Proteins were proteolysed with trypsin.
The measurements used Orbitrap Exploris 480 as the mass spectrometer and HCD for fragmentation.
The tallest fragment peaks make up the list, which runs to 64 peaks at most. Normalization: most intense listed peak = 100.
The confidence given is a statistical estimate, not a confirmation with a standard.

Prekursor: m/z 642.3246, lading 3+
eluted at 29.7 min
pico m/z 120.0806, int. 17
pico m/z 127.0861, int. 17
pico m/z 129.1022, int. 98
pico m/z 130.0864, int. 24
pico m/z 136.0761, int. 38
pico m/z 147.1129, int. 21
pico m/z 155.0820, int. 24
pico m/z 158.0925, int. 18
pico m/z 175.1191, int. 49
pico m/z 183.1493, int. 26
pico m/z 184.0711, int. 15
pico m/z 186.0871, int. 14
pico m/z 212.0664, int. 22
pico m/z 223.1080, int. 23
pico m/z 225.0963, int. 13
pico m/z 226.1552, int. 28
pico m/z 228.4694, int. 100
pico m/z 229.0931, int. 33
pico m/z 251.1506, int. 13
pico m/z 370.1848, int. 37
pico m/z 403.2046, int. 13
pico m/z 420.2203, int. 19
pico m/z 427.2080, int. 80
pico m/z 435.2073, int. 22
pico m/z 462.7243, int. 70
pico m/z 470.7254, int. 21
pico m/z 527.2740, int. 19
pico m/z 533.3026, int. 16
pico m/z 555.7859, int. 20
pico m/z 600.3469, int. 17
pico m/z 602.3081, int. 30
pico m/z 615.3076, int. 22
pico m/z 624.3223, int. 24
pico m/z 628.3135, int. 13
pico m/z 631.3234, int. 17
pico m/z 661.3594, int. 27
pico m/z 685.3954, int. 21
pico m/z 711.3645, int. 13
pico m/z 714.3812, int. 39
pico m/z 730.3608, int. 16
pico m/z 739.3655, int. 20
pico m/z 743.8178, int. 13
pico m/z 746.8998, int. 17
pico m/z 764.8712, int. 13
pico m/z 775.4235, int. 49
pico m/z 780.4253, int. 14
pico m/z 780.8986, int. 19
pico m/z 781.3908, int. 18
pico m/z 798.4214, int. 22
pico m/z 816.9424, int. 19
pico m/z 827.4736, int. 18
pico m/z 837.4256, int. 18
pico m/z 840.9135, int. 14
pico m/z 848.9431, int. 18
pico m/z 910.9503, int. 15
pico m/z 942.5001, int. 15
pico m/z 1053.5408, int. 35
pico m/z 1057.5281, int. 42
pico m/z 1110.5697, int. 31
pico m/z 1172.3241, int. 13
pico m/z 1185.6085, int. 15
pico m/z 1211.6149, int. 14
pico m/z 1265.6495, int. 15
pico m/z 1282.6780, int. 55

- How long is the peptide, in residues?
  17 residues in total.

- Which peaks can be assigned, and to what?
  * 147.1129 = y(1)+ +K
* 600.3469 = y(5)+
* 827.4736 = y(7)+ +LN
* 942.5001 = y(8)+ +D
* 1057.5281 = y(9)+ +D
* 1282.6780 = y(11)+ +PK
* 775.4235 = y(14)++ +GPI
* 848.9431 = y(15)++ +M(ox)
* 229.0931 = b(2)+ +NN
* 129.1022 = y(1)-H2O+
* 130.0864 = y(1)-NH3+
* 1265.6495 = y(11)-NH3+
* 816.9424 = y(15)-CH4SO++
* 212.0664 = b(2)-NH3+

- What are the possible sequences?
  NNM(ox)GPIPKDDLNERPAK - very high, 99%
Further peaks fit a co-eluting peptide: RNISM(ox)HNAVGGAMTGPGTHQLSSAR, charge 4, m/z 642.31; its peaks: y(1)+ 175.1191, y(4)+ 420.2203, y(5)+ 533.3026, y(6)+ 661.3594, y(7)+ 798.4214, y(10)+ 1053.5408, y(11)+ 1110.5697, y(12)+ 1211.6149